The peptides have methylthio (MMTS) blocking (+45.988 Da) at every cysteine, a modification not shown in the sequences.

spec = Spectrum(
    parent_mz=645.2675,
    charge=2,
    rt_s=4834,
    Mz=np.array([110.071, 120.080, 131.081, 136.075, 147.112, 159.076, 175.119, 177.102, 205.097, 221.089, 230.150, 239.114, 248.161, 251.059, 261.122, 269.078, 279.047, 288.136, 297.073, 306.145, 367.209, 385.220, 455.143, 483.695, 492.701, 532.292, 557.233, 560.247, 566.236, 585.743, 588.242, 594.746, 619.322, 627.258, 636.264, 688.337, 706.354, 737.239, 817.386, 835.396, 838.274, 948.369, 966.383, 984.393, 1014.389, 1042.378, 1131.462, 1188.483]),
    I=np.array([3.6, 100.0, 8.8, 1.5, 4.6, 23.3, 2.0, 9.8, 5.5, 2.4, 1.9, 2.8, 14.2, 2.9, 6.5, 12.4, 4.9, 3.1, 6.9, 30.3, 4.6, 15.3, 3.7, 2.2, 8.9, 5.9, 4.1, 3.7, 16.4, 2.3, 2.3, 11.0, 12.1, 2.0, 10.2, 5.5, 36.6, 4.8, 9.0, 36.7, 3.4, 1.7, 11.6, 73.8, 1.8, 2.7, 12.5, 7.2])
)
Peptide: TGFCESSFHTK
Certainty: secure, 99%
Alternatives: none
Mods: only the fixed ones; Elemental formula: C55H80N14O18S2; Precursor error: -0.9 ppm; Share of listed intensity explained: 94%; Bond coverage: 10 of 10; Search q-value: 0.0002; From protein: ShKT domain-containing protein (HPBE_LOCUS25670, A0A183GSK1); Neutral mass: 1288.520 Da; Stretches of unproven order: none
Marked peaks:
mz,ion
110.071,imm(H)
120.080,imm(F)
131.081,a2
147.112,y1
159.076,b2
177.102,int. GF-CO
205.097,int. GF
230.150,y2-H2O
239.114,int. HT
248.161,y2
269.078,int. FC-CO
279.047,int. CE
288.136,b3-H2O
297.073,int. FC
306.145,b3
367.209,y3-H2O
385.220,y3
455.143,b4
483.695,y8-H2O++
492.701,y8++
532.292,y4
557.233,y9-H2O++
566.236,y9++
585.743,y10-H2O++
594.746,y10++
619.322,y5
636.264,p-H2O++
688.337,y6-H2O
706.354,y6
817.386,y7-H2O
835.396,y7
966.383,y8-H2O
984.393,y8
1014.389,a9
1042.378,b9
1131.462,y9
1188.483,y10

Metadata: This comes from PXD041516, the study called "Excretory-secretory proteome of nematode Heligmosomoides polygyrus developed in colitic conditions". The sample originates from Heligmosomoides polygyrus bakeri. Recorded for this sample: material: excretory-secretory products; time: L4 stage (6 days post infection). For digestion, trypsin was used. Measurements were performed with LTQ Orbitrap Elite as the instrument.